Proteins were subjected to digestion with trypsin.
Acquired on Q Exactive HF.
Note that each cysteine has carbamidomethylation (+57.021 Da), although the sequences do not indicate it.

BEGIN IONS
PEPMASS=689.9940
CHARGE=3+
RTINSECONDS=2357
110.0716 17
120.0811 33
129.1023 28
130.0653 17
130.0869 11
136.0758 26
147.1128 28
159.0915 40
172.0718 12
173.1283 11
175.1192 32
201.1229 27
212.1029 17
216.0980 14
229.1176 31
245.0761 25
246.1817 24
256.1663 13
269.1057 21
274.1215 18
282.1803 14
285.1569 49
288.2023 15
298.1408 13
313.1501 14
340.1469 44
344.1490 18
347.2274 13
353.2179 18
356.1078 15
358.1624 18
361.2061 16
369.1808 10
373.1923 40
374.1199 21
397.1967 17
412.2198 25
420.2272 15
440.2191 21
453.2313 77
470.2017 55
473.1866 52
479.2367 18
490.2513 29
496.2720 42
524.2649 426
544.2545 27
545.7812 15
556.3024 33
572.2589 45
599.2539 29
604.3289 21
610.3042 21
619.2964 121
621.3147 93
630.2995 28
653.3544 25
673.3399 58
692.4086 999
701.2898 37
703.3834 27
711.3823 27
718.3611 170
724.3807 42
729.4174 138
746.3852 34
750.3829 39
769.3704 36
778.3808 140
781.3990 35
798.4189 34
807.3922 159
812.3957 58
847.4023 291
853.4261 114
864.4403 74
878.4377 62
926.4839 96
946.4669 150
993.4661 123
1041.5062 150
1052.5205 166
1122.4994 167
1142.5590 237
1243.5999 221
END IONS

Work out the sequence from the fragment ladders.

The precursor at m/z 689.9940, charge 3+, has a neutral mass of 2066.960 Da.

y ladder, read from the C-terminal end, beginning with water plus a proton (19.018):
y1 147.1128: +128.0950 = K
y2 246.1817: +99.0689 = V
y3 361.2061: +115.0244 = D
y4 490.2513: +129.0452 = E
y5 619.2964: +129.0451 = E
y6 718.3611: +99.0647 = V
y7 847.4023: +129.0412 = E
y8 946.4669: +99.0646 = V
Remaining mass between the last y ion and MH+: 1121.50 = unidentified residues

b series from the N-terminal end, starting value H+ (1.007):
b2 269.1057: +268.0984 = a gap that could be H + M
b3 340.1469: +71.0412 = A
b4 453.2313: +113.0844 = L/I
b5 524.2649: +71.0336 = A
b6 621.3147: +97.0498 = P
b7 807.3922: +186.0775 = W
b8 878.4377: +71.0455 = A
b9 993.4661: +115.0284 = D
b10 1122.4994: +129.0333 = E

These steps get as far as <268.0984>ALAPWADEVEVEEDVK, leaving the gaps open. Leu and Ile weigh the same, so both are written L.

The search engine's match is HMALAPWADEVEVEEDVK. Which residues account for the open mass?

268.0984: HM, 268.099 by calculation
Its calculated mass is 2066.962 Da, and the precursor gives 2066.960.

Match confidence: confident
Ion assignments: [(147.1128, "y1"), (246.1817, "y2"), (361.2061, "y3"), (490.2513, "y4"), (619.2964, "y5"), (718.3611, "y6"), (847.4023, "y7"), (946.4669, "y8"), (269.1057, "b2"), (340.1469, "b3"), (453.2313, "b4"), (524.2649, "b5"), (621.3147, "b6"), (807.3922, "b7"), (878.4377, "b8"), (993.4661, "b9"), (1122.4994, "b10"), (129.1023, "y1-H2O"), (130.0869, "y1-NH3"), (496.2720, "a5"), (256.1663, "ALA internal"), (282.1803, "LAP internal"), (353.2179, "ALAP internal"), (356.1078, "EED-H2O internal"), (358.1624, "EVE internal"), (374.1199, "EED internal"), (470.2017, "PWAD internal"), (473.1866, "DEVE internal"), (110.0716, "imm. H"), (159.0915, "imm. W")]